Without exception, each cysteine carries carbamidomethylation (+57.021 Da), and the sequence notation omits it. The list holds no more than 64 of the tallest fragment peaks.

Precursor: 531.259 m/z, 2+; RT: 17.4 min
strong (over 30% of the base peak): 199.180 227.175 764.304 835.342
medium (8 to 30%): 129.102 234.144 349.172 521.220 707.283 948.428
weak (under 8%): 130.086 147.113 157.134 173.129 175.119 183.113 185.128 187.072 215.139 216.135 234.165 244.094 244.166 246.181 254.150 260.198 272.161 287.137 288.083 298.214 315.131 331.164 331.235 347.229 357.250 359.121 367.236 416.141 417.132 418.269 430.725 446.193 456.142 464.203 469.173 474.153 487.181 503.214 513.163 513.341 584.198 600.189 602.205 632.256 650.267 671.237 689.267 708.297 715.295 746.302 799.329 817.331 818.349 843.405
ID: ILAGGEGDDSK [0.99]
Formula: C43H72N12O19 | Monoisotopic mass: 1060.5037 Da | Intensity explained: 80% | Observed mass: 1060.503 Da | Residues the ladder does not order: none
Assigned peaks:
y1-H2O 129.102
y1-NH3 130.086
y1 147.113
internal-LA-CO 157.134
internal-LA 185.128
internal-GE 187.072
a2 199.180
y2-H2O 216.135
b2 227.175
y2 234.144
internal-GGE 244.094
internal-GDD 288.083
b3 298.214
internal-AGGE 315.131
y3-H2O 331.164
y3 349.172
internal-GEGD 359.121
y4 464.203
y5-H2O 503.214
y5 521.220
y6-H2O 632.256
y6 650.267
y7-H2O 689.267
y7 707.283
y8 764.304
y9-H2O 817.331
y9 835.342
y10 948.428

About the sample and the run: Protein digestion was performed with trypsin. Data were collected with HCD fragmentation on Q Exactive HF.